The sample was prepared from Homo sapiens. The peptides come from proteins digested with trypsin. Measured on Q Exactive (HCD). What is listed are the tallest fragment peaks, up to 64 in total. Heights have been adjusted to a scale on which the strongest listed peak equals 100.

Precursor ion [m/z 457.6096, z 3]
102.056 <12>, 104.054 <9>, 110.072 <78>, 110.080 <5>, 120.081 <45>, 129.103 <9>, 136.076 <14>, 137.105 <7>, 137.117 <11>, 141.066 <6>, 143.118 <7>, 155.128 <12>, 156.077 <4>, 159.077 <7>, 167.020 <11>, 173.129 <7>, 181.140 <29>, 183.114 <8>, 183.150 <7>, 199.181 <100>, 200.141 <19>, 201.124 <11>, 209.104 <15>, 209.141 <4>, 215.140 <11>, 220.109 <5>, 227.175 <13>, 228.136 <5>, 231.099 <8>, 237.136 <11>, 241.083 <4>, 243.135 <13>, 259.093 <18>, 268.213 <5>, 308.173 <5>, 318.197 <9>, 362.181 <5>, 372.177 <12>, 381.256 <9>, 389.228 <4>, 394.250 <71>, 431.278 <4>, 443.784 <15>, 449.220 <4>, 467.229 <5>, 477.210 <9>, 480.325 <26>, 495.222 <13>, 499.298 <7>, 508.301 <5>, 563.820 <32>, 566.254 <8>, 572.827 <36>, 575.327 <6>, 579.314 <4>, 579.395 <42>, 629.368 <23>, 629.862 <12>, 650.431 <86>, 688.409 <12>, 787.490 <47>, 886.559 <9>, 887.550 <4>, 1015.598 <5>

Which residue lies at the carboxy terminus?
R = arginine.

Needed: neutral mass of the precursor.
Take the m/z, subtract 1.00728, multiply what remains by 3, and you get 1369.807 Da.

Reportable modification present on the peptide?
Yep: a heavy SILAC label on R12.

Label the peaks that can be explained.
199.181 (a2+); 650.431 (y6+); 110.072 (Imm-H); 394.250 (y7++); 787.490 (y7+); 579.395 (y5+); 572.827 (y10++); 563.820 (y10-H2O++); 181.140 (y1+); 480.325 (y4+); 629.368 (y11++); 259.093 (int EE); 209.104 (int HA); 443.784 (y8++); 243.135 (int IE); 227.175 (b2+); 495.222 (int EEVH); 372.177 (int IEE); 102.056 (Imm-E); 201.124 (int VT); 215.140 (int IE-CO); 237.136 (int VH); 381.256 (y3+); 886.559 (y8+); 231.099 (int EE-CO); 183.114 (int VT-H2O); 173.129 (int VT-CO); 499.298 (y9-H2O++); 1015.598 (y9+); 308.173 (int VHA); 508.301 (y9++); 209.141 (int VH-CO); 241.083 (int EE-H2O)

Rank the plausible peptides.
#1 LIEEVHAVVTVR[Label:13C(6)], probability 0.99

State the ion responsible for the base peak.
m/z 199.181 corresponds to a2+, i.e. the first 2 residues (LI), charge 1+, minus CO.

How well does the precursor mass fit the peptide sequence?
The m/z calculates to 457.6081, so the error is +3.3 ppm.